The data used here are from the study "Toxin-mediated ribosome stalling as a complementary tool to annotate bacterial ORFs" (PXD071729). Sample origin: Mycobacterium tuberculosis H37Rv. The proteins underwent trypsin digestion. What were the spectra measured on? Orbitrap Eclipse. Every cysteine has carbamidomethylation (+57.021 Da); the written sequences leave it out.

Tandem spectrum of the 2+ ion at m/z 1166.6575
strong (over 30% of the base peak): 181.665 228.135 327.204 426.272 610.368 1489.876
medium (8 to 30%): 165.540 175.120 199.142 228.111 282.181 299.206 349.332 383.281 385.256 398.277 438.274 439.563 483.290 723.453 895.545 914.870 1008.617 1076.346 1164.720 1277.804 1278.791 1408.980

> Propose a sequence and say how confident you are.
GAVVVVGTCPDLGVITAIPQPLR
Confidence: 99%
Alternatives: none close

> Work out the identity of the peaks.
b4 = 327.20, y5 = 610.37, b5 = 426.27, y14 = 1489.88, b3 = 228.14, a4 = 299.21, y12 = 1277.80, a5 = 398.28, y11 = 1164.72, y3 = 385.26, y6 = 723.45, y9 = 1008.62, y8 = 895.55, int AIP = 282.18, y1 = 175.12

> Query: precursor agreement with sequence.
Expected m/z 1166.6565; deviation +0.9 ppm.

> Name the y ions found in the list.
y1, y3, y5, y6, y8, y9, y11, y12 and y14.

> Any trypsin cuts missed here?
Missed cleavages: none.

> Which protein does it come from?
GDSL-like esterase Rv1075c (Rv1075c, O53423), residues 175 to 197.